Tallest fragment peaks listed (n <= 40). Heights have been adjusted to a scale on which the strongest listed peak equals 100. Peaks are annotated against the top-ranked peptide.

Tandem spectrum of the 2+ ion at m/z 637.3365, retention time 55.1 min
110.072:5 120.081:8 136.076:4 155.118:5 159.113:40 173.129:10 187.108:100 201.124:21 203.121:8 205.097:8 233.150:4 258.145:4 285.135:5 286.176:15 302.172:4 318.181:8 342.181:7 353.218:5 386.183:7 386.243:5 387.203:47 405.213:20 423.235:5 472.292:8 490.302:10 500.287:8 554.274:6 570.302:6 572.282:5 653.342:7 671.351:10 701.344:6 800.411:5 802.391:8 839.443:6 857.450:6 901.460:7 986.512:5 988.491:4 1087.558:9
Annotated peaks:
- y5, 572.282
- y6, 671.351
- y8, 857.450
- y9, 988.491
- b2, 187.108
- b3, 286.176
- b8, 839.443
- b9, 986.512
- b10, 1087.558
- y5-18, 554.274
- y6-18, 653.342
- a2, 159.113
- int(HF), 285.135
- int(HFT), 386.183
- int(SVVH), 423.235
- immonium H, 110.072
- immonium F, 120.081
Putative peptide: SVVMSVVHFTPA [almost certain, 99%]
Modifications: none
Chemical formula: C58H92N14O16S
Calculated mass: 1272.6536 Da
Mass error: +3.8 ppm
Explained intensity: 53%
Cleavages seen: 8 of 11
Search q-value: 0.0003

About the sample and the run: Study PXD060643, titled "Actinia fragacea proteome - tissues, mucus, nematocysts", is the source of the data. The sample comes from Actinia fragacea. Sample details: extract: SDT buffer protein extract, trypsin digest. Proteins were digested with trypsin. Spectra were recorded on Q Exactive HF using HCD fragmentation.